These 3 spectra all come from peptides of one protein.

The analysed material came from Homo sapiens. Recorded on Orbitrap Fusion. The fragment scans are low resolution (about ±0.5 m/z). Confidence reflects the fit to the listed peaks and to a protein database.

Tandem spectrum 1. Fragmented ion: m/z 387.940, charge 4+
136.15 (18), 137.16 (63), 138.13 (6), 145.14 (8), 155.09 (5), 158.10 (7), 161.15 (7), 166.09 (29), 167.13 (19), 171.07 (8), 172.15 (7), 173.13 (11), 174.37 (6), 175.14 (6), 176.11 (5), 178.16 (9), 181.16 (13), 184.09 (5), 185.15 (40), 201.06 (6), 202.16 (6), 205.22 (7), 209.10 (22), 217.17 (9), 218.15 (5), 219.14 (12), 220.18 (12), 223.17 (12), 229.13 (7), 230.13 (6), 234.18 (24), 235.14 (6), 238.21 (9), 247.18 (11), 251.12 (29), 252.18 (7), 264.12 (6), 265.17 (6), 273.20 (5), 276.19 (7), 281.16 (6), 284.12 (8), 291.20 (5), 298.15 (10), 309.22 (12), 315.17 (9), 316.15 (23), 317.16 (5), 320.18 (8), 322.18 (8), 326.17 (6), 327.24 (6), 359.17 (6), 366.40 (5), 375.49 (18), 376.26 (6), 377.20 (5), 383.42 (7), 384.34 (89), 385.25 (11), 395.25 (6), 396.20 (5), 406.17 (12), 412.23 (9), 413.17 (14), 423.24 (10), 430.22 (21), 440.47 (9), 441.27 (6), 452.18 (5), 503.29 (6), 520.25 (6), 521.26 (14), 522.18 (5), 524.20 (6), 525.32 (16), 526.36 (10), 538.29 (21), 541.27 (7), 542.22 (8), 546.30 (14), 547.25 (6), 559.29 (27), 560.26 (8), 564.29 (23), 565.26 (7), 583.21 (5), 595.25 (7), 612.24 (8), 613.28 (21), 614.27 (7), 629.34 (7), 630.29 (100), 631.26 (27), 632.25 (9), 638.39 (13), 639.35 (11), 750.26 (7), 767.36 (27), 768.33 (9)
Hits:
1. K(+8)TANDMIHAENMR(+10) (confidence 99%)
Ion assignments: 185.15 [y1]; 220.18 [b2-H2O]; 238.21 [b2]; 281.16 [a3]; 291.20 [b3-H2O]; 298.15 [y2-H2O]; 309.22 [b3]; 316.15 [y2]; 384.34 [y6^2]; 412.23 [y3-H2O or b11^3]; 413.17 [y3-NH3]; 423.24 [b4]; 430.22 [y3]; 520.25 [b5-H2O]; 521.26 [b5-NH3]; 522.18 [b5-NH3 M+1]; 538.29 [b5]; 541.27 [y4-H2O]; 542.22 [y4-NH3]; 559.29 [y4]; 613.28 [y5-NH3]; 614.27 [y5-NH3 M+1]; 630.29 [y5]; 631.26 [y5 M+1]; 767.36 [y6]; 768.33 [y6 M+1]

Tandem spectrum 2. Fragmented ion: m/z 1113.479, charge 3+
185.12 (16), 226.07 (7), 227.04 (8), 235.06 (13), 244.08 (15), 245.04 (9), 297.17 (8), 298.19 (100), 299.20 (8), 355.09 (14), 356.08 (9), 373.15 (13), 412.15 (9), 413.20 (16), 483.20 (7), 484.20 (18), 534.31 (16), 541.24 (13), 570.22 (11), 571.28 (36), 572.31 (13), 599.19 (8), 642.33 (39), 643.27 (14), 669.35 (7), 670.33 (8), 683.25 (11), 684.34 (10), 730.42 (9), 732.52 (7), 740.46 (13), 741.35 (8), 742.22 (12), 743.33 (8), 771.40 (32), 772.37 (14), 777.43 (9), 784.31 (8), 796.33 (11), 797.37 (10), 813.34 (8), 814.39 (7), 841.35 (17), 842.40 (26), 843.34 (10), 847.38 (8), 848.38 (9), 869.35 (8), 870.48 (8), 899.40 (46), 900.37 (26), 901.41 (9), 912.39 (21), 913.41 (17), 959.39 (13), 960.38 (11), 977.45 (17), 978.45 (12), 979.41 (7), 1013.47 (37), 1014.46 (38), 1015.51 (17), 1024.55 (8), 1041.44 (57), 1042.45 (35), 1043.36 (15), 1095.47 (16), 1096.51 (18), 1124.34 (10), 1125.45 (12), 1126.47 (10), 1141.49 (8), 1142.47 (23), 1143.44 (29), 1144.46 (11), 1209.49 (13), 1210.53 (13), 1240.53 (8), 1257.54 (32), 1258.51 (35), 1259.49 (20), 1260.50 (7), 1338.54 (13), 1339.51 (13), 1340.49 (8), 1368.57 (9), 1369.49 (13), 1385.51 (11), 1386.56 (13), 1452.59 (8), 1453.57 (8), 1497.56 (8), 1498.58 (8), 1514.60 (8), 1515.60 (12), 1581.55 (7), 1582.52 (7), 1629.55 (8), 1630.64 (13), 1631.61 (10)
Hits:
1. TAM(ox)STPHVAEPAENEQDEQDENGAEASADLR(+10) (confidence 98%)
Ion assignments: 185.12 [y1]; 298.19 [y2]; 413.20 [y3]; 484.20 [y4]; 571.28 [y5]; 572.31 [y5 M+1]; 642.33 [y6]; 643.27 [y6 M+1]; 742.22 [b7]; 743.33 [b7 M+1]; 771.40 [y7]; 772.37 [y7 M+1]; 813.34 [a8]; 841.35 [b8]; 842.40 [y8]; 843.34 [y8 M+1]; 899.40 [y9]; 900.37 [y9 M+1]; 912.39 [b9]; 977.45 [b18^2]; 1013.47 [y10]; 1041.44 [b10 or b19^2]; 1125.45 [y11-NH3]; 1126.47 [y11-NH3 M+1]; 1142.47 [y11]; 1209.49 [b12]; 1257.54 [y12]; 1338.54 [b13]; 1339.51 [b13 M+1]; 1368.57 [y13-NH3]; 1385.51 [y13]; 1452.59 [b14]; 1453.57 [b14 M+1]; 1497.56 [y14-NH3]; 1498.58 [y14-NH3 M+1]; 1514.60 [y14]; 1581.55 [b15]; 1582.52 [b15 M+1]; 1629.55 [y15]

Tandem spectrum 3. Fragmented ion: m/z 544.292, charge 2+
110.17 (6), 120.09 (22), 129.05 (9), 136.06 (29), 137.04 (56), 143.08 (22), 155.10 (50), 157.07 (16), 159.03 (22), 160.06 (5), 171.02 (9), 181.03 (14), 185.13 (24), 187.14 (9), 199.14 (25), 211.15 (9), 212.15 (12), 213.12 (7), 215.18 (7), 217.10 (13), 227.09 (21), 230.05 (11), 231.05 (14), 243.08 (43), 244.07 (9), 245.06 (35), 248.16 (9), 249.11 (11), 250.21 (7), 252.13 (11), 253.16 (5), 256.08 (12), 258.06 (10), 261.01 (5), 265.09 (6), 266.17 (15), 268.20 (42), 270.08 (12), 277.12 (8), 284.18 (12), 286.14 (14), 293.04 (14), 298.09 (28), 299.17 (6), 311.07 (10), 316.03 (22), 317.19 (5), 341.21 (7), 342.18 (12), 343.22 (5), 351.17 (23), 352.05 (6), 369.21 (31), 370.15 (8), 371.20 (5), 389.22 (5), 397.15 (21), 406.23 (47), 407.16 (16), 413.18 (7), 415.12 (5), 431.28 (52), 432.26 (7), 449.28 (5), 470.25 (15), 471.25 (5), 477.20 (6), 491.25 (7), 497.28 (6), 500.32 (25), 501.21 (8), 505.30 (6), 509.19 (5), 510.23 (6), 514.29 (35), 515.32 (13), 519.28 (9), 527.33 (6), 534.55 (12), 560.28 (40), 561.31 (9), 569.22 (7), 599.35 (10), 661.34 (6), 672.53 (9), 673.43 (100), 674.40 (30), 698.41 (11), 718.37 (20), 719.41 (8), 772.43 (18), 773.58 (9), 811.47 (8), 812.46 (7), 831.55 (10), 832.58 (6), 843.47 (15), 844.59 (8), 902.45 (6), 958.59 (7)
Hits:
1. EDAVLEYLK(+8) (confidence 99%)
Ion assignments: 136.06 [immonium Y]; 137.04 [y1-H2O]; 155.10 [y1]; 217.10 [a2]; 227.09 [b2-H2O]; 245.06 [b2]; 268.20 [y2]; 298.09 [b3-H2O]; 316.03 [b3]; 397.15 [b4-H2O]; 415.12 [b4]; 431.28 [y3]; 432.26 [y3 M+1]; 510.23 [b5-H2O]; 560.28 [y4]; 561.31 [y4 M+1]; 673.43 [y5]; 674.40 [y5 M+1]; 772.43 [y6]; 773.58 [y6 M+1]; 843.47 [y7]; 844.59 [y7 M+1]; 958.59 [y8]

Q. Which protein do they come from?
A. Moesin (MSN, P26038).

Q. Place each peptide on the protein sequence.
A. EDAVLEYLK (185-193), TAMSTPHVAEPAENEQDEQDENGAEASADLR (465-495), KTANDMIHAENMR (538-550).

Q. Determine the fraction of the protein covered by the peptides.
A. Coverage: 53 of 577 residues, 9%.